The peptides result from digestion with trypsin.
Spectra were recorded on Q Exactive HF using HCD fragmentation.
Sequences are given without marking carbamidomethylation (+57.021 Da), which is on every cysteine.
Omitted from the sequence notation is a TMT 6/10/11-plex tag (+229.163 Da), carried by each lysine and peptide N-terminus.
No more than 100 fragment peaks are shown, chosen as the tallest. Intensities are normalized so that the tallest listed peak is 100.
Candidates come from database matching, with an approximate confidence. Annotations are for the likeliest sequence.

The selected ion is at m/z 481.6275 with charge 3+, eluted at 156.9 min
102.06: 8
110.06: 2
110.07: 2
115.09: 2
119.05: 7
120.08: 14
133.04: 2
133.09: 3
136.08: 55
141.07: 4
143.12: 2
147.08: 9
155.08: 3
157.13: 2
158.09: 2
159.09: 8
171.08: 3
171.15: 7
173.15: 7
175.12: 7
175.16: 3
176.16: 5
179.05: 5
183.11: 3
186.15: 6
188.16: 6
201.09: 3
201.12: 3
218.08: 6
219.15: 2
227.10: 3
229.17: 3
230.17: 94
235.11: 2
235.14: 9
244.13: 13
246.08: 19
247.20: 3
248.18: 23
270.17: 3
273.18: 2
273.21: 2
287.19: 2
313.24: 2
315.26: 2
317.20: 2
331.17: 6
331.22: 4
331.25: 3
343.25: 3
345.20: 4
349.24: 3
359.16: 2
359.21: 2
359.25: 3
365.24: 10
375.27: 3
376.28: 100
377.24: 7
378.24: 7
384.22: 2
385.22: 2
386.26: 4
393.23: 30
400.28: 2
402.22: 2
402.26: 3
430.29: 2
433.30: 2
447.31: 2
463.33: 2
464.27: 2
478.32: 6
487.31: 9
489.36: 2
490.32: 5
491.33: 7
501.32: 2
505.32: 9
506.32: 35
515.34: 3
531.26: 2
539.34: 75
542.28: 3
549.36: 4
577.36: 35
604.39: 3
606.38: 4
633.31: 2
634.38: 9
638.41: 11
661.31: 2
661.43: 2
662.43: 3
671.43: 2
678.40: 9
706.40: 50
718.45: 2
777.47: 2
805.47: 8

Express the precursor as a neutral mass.
Neutral mass: 1441.861 Da; formula: (m/z − 1.00728) × 3.

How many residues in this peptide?
It contains 8 residues.

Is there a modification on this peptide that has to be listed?
No modifications to list.

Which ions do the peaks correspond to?
y1+ 376.28
whole tag 230.17
y2+ 539.34
imm Y 136.08
b4+ 706.40
b3+ 577.36
b2+ 506.32
b1+ 393.23
y3+ 638.41
a1+ 365.24
a4+ 678.40
imm E 102.06
b5+ 805.47
a2+ 478.32
a3+ 549.36
y1-NH3+ 359.25
y2++ 270.17
AE internal 201.09
a5+ 777.47

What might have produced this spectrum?
YLAEVVYK
Confidence in the match: very high, 99%

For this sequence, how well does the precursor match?
From the calculated m/z, 481.6268, an error of +1.4 ppm follows.

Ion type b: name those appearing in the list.
b1, b2, b3, b4 and b5.

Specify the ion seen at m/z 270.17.
What appears at m/z 270.17 is y2++, namely the last 2 residues (YK), charge 2+.